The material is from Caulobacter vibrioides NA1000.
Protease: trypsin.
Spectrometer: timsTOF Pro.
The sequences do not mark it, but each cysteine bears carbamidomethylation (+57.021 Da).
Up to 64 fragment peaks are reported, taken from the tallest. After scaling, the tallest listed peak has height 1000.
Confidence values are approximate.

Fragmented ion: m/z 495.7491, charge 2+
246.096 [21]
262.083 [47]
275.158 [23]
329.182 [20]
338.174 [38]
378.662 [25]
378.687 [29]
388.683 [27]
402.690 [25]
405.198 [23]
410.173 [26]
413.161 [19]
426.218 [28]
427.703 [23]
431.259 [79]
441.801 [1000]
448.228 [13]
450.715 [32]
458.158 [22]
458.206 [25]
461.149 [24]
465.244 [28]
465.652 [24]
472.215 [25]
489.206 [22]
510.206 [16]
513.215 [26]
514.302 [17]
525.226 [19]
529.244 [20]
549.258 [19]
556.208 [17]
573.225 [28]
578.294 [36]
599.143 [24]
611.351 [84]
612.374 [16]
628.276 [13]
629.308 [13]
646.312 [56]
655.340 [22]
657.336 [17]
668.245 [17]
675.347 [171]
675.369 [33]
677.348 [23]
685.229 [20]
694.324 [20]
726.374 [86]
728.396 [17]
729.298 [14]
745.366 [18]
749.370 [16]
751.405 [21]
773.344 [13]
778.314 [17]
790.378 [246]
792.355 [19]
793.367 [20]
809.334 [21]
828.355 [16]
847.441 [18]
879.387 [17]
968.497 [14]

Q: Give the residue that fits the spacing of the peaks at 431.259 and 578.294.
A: The spacing comes out at 147.035. That corresponds to methionine (M) with oxidation, residue mass 147.035.

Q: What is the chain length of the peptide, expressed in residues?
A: The peptide has 9 residues.

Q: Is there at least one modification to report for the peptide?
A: Yes. To report: oxidation on M5.

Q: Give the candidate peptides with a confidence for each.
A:
1. SIDPM(+15.99)NVAK, very strong, 99%

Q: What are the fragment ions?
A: y6++ = 338.174 | y4 = 431.259 | y5 = 578.294 | y6-CH4SO = 611.351 | y6 = 675.347 | y7-CH4SO = 726.374 | b7 = 773.344 | y7 = 790.378

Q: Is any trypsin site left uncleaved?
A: Missed cleavages: none.

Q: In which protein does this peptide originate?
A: DUF3253 domain-containing protein (CCNA_03897, A0A0H3ICZ1), residues 21 to 29.

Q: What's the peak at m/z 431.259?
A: At m/z 431.259: y4, corresponding to the last 4 residues (NVAK), charge 1+.

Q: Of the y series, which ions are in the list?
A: y4, y5, y6 and y7.